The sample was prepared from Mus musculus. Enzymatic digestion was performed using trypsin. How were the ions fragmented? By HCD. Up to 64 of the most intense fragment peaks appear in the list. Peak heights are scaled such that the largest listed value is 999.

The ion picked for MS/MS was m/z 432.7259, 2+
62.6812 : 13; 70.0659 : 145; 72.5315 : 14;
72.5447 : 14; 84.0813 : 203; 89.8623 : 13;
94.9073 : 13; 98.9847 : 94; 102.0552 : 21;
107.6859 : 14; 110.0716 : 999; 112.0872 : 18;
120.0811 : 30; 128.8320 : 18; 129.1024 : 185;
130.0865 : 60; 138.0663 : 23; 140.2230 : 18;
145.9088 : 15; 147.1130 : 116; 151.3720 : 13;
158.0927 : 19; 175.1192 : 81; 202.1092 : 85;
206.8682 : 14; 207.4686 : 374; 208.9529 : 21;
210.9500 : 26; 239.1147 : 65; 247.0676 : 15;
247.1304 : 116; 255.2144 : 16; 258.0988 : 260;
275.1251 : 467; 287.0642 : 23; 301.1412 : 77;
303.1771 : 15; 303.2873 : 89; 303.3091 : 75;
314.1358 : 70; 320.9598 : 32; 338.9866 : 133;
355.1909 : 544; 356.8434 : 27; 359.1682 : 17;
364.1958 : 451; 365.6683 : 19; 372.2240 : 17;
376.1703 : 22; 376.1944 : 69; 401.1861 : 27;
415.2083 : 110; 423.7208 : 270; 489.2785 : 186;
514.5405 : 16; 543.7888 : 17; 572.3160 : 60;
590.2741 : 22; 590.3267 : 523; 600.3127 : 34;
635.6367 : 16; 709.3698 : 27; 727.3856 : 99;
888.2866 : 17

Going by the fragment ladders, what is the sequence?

Precursor at m/z 432.7259 and 2+, hence neutral mass 863.437 Da.

We read the y series from the C-terminus, starting from water plus a proton (19.018):
y1 175.1192: +156.1014 = R
y 376.1944: +201.0752 = possibly N + S
y 489.2785: +113.0841 = L/I
y 590.3267: +101.0482 = T
y 727.3856: +137.0589 = H
From the last y ion up to MH+: 137.06 = H

Reading from the N-terminal end, the b series starts at a proton (1.007):
b2 275.1251: +274.1178 = perhaps H + H
b3 376.1703: +101.0452 = T

Putting the steps together: HHTL[gap 201.0752]R. This is not a full sequence. L = Leu or Ile.

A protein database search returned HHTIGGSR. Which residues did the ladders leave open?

201.0752 Da is GGS, whose residues add up to 201.075.
Peptide mass: 863.436 Da (calculated).

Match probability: 0.99
Peak identities:
175.1192 y1
376.1944 y4
489.2785 y5
590.3267 y6
727.3856 y7
364.1958 y7^2
275.1251 b2
376.1703 b3
158.0927 y1-NH3
359.1682 y4-NH3
572.3160 y6-H2O
709.3698 y7-H2O
355.1909 y7-H2O^2
247.1304 a2
423.7208 precursor-H2O^2
239.1147 int HT
110.0716 imm. H
112.0872 imm. R-NH3